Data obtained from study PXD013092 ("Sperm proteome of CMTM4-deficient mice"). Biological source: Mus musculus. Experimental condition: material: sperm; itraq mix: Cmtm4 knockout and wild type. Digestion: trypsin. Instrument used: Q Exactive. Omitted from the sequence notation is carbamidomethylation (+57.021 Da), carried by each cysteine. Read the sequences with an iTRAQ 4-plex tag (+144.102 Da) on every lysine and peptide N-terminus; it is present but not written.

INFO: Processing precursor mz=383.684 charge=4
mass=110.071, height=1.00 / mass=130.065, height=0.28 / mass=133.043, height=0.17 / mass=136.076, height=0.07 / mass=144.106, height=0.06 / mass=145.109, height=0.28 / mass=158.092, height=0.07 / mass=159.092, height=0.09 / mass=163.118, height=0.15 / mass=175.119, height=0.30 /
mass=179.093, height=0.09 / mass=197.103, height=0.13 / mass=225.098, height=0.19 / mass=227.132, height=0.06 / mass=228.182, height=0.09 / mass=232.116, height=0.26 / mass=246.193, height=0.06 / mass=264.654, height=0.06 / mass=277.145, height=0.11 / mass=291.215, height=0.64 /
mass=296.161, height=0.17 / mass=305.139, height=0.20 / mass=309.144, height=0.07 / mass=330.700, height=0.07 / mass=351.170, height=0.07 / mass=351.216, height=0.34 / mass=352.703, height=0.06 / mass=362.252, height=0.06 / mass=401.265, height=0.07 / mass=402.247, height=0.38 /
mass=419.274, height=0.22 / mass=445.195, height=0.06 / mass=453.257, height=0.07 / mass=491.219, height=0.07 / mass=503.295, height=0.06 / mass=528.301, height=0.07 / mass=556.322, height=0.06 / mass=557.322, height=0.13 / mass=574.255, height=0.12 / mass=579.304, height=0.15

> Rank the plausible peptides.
{"CWTHSHCQK": "almost certain"}

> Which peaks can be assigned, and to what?
291.215 y1 +K | 419.274 y2 +Q | 579.304 y3 +C | 305.139 b1 +C | 491.219 b2 +W | 401.265 y2-18 | 402.247 y2-17 | 574.255 b3-18 | 277.145 a1 | 197.103 internal-HS-28 | 225.098 internal-HS | 110.071 H immonium | 133.043 C(cam) immonium | 159.092 W immonium | 145.109 intact tag

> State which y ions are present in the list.
y1, y2 and y3.

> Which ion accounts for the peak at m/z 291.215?
Peak m/z 291.215 -> y1: the last residue (K), charge 1+.